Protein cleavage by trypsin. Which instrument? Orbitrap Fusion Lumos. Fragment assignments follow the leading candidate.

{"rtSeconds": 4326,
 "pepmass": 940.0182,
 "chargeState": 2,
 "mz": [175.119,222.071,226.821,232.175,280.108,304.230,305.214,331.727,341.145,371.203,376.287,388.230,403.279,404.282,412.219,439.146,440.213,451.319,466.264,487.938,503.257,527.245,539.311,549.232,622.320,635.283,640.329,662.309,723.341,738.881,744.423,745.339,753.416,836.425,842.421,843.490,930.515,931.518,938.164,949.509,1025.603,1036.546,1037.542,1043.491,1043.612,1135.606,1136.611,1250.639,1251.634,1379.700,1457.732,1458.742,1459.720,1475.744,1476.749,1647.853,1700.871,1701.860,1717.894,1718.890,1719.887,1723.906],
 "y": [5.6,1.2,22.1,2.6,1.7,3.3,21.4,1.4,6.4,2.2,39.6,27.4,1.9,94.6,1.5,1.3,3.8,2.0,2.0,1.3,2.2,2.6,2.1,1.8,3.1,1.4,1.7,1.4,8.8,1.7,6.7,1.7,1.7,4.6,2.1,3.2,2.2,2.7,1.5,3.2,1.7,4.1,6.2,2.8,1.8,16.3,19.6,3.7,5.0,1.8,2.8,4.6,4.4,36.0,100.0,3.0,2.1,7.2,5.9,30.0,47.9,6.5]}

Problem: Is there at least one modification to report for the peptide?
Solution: Yes, it has a TMTpro tag on the N-terminus.

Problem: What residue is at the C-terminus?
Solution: Arginine (R)

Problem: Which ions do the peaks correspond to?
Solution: 175.119 -> y1 +R, 388.230 -> y3 +NV, 503.257 -> y4 +D, 723.341 -> y6 +GY, 836.425 -> y7 +I, 949.509 -> y8 +L, 1036.546 -> y9 +S, 1135.606 -> y10 +V, 1250.639 -> y11 +D, 1475.744 -> y13 +PQ, 404.282 -> b1 +(tmtpro)-V, 744.423 -> b4 +PQD, 843.490 -> b5 +V, 930.515 -> b6 +S, 1043.612 -> b7 +L, 371.203 -> y3-NH3, 1457.732 -> y13-H2O, 1025.603 -> b7-H2O, 376.287 -> a1, 341.145 -> internal-PQD, 440.213 -> internal-PQDV, 527.245 -> internal-PQDVS, 640.329 -> internal-PQDVSL, 305.214 -> tag ion, 1136.611 -> y10 M+1, 1251.634 -> y11 M+1, 1458.742 -> y13-H2O M+1

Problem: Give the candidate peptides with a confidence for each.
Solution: (tmtpro)-VPQDVSLIGYDNVR, 99%

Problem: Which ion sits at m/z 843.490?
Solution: m/z 843.490 is labelled b5, which refers to the first 5 residues (VPQDV), charge 1+.